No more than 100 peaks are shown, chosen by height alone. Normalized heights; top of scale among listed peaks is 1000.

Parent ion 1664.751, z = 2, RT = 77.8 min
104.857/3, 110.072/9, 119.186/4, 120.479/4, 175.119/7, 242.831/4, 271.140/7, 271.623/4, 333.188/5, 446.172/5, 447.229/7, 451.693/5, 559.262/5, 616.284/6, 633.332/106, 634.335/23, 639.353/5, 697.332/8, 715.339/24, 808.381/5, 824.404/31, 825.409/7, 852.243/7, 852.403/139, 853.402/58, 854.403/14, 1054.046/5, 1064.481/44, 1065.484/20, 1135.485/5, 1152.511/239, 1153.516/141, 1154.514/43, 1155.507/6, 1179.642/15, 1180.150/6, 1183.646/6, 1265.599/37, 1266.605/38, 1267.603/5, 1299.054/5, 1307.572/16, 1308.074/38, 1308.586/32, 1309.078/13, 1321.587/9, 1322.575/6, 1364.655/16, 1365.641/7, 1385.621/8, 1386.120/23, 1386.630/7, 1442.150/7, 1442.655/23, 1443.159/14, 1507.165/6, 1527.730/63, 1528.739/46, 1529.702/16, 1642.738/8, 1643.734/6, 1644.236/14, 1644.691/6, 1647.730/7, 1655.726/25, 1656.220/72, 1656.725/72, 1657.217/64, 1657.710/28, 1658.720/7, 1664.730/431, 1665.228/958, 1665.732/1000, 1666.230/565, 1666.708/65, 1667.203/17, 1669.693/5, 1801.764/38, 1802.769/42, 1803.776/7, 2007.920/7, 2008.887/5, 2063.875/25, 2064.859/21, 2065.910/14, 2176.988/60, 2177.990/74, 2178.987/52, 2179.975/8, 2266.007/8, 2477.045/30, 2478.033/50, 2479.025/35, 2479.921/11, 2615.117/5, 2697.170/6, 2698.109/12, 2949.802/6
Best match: GMQELGVHPDQETYTDYVIPC[+57.0215]FDSVNSAR (0.99)
Modifications: carbamidomethylation on C21; Formula: C143H214N38O50S2; Monoisotopic mass: 3327.4812 Da; Matched intensity: 38%; Bond coverage: 16 of 28; Residues the ladder does not order: G1-E4, P9-D10, Q11-E12, T13-T15, P20-D23, S24-V25, S27-A28
Identified fragments: H immonium (110.072); y1 (175.119); y3 (333.188); b4 (446.172); y4 (447.229); b5 (559.262); b6 (616.284); y6 (633.332); y6 isotope (634.335); b7-H2O (697.332); b7 (715.339); a8 (824.404); a8 isotope (825.409); b8 (852.403); b8 isotope (853.402); b8 2nd isotope (854.403); b10 (1064.481); b10 isotope (1065.484); y10-NH3 (1135.485); y10 (1152.511); y10 isotope (1153.516); y10 2nd isotope (1154.514); y11 (1265.599); y11 isotope (1266.605); y11 2nd isotope (1267.603); y22-NH3++ (1299.054); y22++ (1307.572); y22++ isotope (1308.074); y22++ 2nd isotope (1308.586); y22++ 3rd isotope (1309.078); b12 (1321.587); y12 (1364.655); y24++ (1385.621); y24++ isotope (1386.120); y24++ 2nd isotope (1386.630); y25++ (1442.150); y13 (1527.730); y13 isotope (1528.739); y14 (1642.738); y14 isotope (1643.734); precursor-H2O++ (1655.726); precursor-NH3++ (1656.220); precursor-NH3++ isotope (1656.725); precursor-NH3++ 2nd isotope (1657.217); precursor-NH3++ 3rd isotope (1657.710); b15-NH3 (1669.693); b16 (1801.764); b16 isotope (1802.769); b16 2nd isotope (1803.776); y17 (2007.920); b18 (2063.875); b19 (2176.988); b19 isotope (2177.990); b19 2nd isotope (2178.987); b19 3rd isotope (2179.975); y21 (2477.045); y21 isotope (2478.033); y21 2nd isotope (2479.025)

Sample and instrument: Derived from Homo sapiens. The sample: extract: whole proteome; method: triplex SILAC (light/medium/heavy), basic reversed-phase fractionation, Q Exactive; silac mix: light DMSO, medium lenalidomide 1 uM, heavy lenalidomide 10 uM; fraction: 07. Protein digestion was performed with trypsin. Fragmentation was done with HCD.